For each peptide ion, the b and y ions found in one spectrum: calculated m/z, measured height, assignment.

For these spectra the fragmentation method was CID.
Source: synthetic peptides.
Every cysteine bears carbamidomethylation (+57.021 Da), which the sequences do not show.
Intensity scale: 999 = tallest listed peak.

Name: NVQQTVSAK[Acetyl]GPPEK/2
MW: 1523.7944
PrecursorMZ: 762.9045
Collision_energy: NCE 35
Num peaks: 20
342.1772 160 b3+
373.2082 50 y3+
470.2609 869 y4+
527.2824 969 y5+
528.2902 120 y10++
571.2834 140 b5+
656.3488 480 y12++
670.3519 260 b6+
697.3879 360 y6+
705.8830 50 y13++
768.4250 110 y7+
828.4210 80 b8+
855.4570 999 y8+
954.5255 300 y9+
998.5266 509 b9+
1055.5731 929 y10+
1152.6007 40 b11+
1183.6317 230 y11+
1311.6903 60 y12+
1378.6962 80 b13+

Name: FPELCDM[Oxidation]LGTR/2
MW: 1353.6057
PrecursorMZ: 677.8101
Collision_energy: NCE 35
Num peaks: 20
245.1284 100 b2+
276.1666 29 y2+
333.1881 143 y3+
374.1711 171 b3+
434.6862 29 y7++
446.2722 114 y4+
487.2551 114 b4+
491.2282 29 y8++
593.3076 228 y5+
604.2759 999 y10++
647.2858 157 b5+
708.3345 185 y6+
762.3127 200 b6+
868.3652 557 y7+
909.3481 29 b7+
981.4492 428 y8+
1022.4322 43 b8+
1110.4918 342 y9+
1180.5013 14 b10+
1207.5446 29 y10+

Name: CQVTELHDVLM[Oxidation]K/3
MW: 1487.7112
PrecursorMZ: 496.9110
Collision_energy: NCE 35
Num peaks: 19
289.0965 140 b2+
294.1482 20 y2+
379.6969 130 y6++
388.1649 90 b3+
407.2323 30 y3+
434.7027 70 b7++
436.2390 500 y7++
489.2126 10 b4+
506.3007 30 y4+
541.7504 30 b9++
551.2841 569 y9++
598.2924 30 b10++
600.8183 999 y10++
618.2552 80 b5+
621.3276 140 y5+
664.8476 50 y11++
671.8101 30 b11++
731.3392 20 b6+
758.3865 40 y6+

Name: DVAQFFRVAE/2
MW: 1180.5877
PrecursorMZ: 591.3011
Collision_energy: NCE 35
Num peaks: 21
215.1026 100 b2+
219.0975 120 y2+
286.1397 70 b3+
318.1660 80 y3+
414.1983 100 b4+
432.7218 70 b7++
448.7349 30 y7++
474.2671 300 y4+
482.2560 290 b8++
484.2534 320 y8++
517.7745 999 b9++
533.7877 40 y9++
561.2667 190 b5+
621.3355 280 y5+
708.3351 150 b6+
768.4039 300 y6+
864.4363 210 b7+
896.4625 110 y7+
963.5047 300 b8+
967.4996 130 y8+
1034.5417 350 b9+

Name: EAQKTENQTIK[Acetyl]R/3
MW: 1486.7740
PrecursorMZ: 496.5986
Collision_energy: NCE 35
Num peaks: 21
175.1190 90 y1+
201.0870 20 b2+
229.6579 90 y3++
280.1818 130 y4++
329.1456 30 b3+
344.2110 180 y5++
345.2245 589 y2+
401.2325 390 y6++
458.3085 909 y3+
465.7538 150 y7++
515.7437 50 b9++
516.2776 180 y8++
559.3562 999 y4+
572.2856 190 b10++
580.3251 450 y9++
644.3544 300 y10++
657.3384 40 b11++
679.8730 20 y11++
687.3308 120 b6+
801.3737 40 b7+
1143.5641 10 b10+

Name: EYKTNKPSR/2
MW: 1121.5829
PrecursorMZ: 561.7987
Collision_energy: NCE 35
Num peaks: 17
175.1190 160 y1+
351.6983 80 y6++
359.2037 599 y3+
415.7458 639 y7++
421.2082 40 b3+
431.2269 80 b7++
474.7429 80 b8++
487.2987 280 y4+
497.2774 999 y8++
522.2559 240 b4+
601.3416 400 y5+
636.2988 40 b5+
702.3893 879 y6+
764.3937 120 b6+
830.4843 120 y7+
948.4785 120 b8+
993.5476 40 y8+

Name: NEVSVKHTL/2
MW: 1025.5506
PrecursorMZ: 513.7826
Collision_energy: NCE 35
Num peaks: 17
233.1496 160 y2+
244.0928 579 b2+
343.1612 559 b3+
370.2085 170 y3+
392.2398 350 y7++
397.7114 60 b7++
430.1932 120 b4+
448.2352 809 b8++
456.7611 679 y8++
498.3035 210 y4+
529.2617 10 b5+
597.3719 160 y5+
657.3566 10 b6+
684.4039 999 y6+
783.4723 709 y7+
794.4155 30 b7+
895.4632 10 b8+

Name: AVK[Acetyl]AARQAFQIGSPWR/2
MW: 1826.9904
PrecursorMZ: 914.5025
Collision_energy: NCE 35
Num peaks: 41
341.2183 230 b3+
361.1983 20 y2+
412.2554 100 b4+
419.7483 40 b8++
458.2510 470 y3+
483.2926 110 b5+
493.2825 40 b9++
495.7614 20 y8++
545.2831 200 y4+
557.3118 90 b10++
595.3093 20 y10++
602.3045 739 y5+
613.8538 50 b11++
639.3937 400 b6+
642.3646 40 b12++
673.3598 90 y11++
685.8806 140 b13++
708.8784 100 y12++
715.3886 390 y6+
734.4070 20 b14++
744.3969 140 y13++
767.4523 170 b7+
827.4467 110 b15++
829.4497 290 y14++
838.4894 320 b8+
843.4471 370 y7+
878.9839 140 y15++
985.5578 350 b9+
990.5156 430 y8+
1061.5527 539 y9+
1113.6163 659 b10+
1189.6113 769 y10+
1226.7004 649 b11+
1283.7219 310 b12+
1345.7124 30 y11+
1370.7539 999 b13+
1416.7495 30 y12+
1467.8066 30 b14+
1487.7866 20 y13+
1653.8860 170 b15+
1657.8921 20 y14+

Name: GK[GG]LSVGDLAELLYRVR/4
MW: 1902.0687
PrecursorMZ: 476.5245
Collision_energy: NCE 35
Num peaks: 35
175.1190 10 y1+
250.6450 40 b4++
297.1795 60 y4++
300.1666 160 b2+
328.6899 60 b6++
340.5381 40 y8+++
353.7216 60 y5++
378.2328 210 y9+++
386.2034 100 b7++
410.2636 190 y6++
413.2507 110 b3+
416.5751 90 y10+++
430.2885 20 y3+
435.5822 240 y11+++
442.7455 210 b8++
468.6050 70 y12+++
497.6157 90 y13+++
500.2827 70 b4+
510.3035 999 y8++
535.3104 220 y14+++
542.7853 20 b10++
543.9702 20 b14+++
566.8455 350 y9++
593.3518 20 y4+
599.3511 180 b5+
616.0230 10 y15+++
624.3589 280 y10++
652.8697 599 y11++
655.8694 10 b12++
656.3726 60 b6+
702.4039 200 y12++
737.4010 20 b13++
745.9199 20 y13++
771.3995 90 b7+
884.4836 10 b8+

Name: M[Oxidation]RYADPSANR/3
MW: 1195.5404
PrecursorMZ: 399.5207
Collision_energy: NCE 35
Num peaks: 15
269.6258 27 b4++
272.6455 999 y5++
289.1619 41 y2+
304.1438 41 b2+
327.1392 684 b5++
330.1590 55 y6++
360.1990 123 y3+
375.6656 82 b6++
419.1816 123 b7++
447.2310 123 y4+
454.7002 27 b8++
467.2071 27 b3+
538.2442 82 b4+
544.2838 205 y5+
653.2712 575 b5+

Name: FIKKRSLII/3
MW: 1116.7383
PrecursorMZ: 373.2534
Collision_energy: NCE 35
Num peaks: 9
132.1019 110 y1+
245.1860 30 y2+
261.1598 30 b2+
358.2700 460 y3+
365.2527 40 y6++
429.3002 170 y7++
437.2871 70 b7++
485.8422 100 y8++
493.8291 999 b8++